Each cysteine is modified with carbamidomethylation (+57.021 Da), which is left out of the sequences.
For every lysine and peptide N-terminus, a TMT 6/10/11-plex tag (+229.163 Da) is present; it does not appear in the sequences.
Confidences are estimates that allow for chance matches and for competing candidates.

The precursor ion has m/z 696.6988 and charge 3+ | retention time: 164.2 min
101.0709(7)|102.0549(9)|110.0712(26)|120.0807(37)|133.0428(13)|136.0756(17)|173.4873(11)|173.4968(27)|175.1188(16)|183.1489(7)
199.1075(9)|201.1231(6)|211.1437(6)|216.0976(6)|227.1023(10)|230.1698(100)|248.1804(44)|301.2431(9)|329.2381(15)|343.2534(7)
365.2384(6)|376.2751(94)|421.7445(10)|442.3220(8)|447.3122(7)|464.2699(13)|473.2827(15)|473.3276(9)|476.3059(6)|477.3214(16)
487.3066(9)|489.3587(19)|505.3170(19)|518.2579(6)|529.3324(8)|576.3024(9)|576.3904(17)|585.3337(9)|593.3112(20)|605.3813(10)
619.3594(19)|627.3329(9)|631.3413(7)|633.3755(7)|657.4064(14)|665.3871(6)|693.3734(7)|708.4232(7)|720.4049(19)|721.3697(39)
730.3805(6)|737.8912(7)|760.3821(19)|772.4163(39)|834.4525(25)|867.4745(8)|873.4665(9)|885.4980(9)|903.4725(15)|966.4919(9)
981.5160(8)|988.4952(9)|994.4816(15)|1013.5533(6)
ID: SFEQLCINFTNEK - toss-up / SFEQICINFTNEK - toss-up
Leucine and isoleucine cannot be told apart here.
What each peak is (best match): 230.1698 is tag ion, 376.2751 is y1, 721.3697 is b4, 120.0807 is Imm-F, 834.4525 is b5, 593.3112 is b3, 505.3170 is y2, 619.3594 is y3, 720.4049 is y4, 994.4816 is b6, 133.0428 is Imm-C(cam), 464.2699 is b2, 966.4919 is a6, 487.3066 is y2-H2O, 102.0549 is Imm-E, 981.5160 is y6, 867.4745 is y5, 693.3734 is a4, 101.0709 is Imm-Q, 518.2579 is internal FEQL

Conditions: Sample origin: Sus scrofa domesticus. The sample: strain: Large White; material: myocardial tissue. Peptides were generated by digestion with trypsin. These are HCD spectra acquired on Orbitrap Fusion.